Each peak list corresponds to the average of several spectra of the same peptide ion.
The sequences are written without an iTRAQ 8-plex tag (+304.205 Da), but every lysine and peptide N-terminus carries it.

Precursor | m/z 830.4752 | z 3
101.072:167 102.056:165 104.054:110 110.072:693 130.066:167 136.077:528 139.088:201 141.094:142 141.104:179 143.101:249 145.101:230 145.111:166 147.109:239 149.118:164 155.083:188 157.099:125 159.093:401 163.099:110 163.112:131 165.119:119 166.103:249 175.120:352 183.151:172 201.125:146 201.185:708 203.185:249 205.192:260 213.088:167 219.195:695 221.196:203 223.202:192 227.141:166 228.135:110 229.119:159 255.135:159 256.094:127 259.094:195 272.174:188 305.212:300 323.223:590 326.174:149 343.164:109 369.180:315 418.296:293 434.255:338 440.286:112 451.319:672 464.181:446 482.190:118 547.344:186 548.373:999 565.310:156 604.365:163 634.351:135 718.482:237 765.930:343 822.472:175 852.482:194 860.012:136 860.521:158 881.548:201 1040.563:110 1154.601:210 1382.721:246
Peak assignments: 451.32 -> y1 | 548.37 -> y2 | 718.48 -> y4 | 881.55 -> y5 | 434.26 -> b1 | 547.34 -> b2 | 604.37 -> b3 | 852.48 -> b5 | 1040.56 -> b7 | 1154.60 -> b8 | 1382.72 -> b10 | 343.16 -> int. NID | 102.06 -> E immonium | 136.08 -> Y immonium | 305.21 -> cleaved tag
First choice: EIGFTSTNIDLIYGLPK, almost certain
Source protein: Oxygen-independent coproporphyrinogen III oxidase (hemN, P32131) | Location: 200-216

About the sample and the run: Sampled organism(s): Escherichia coli. Fragmentation: HCD.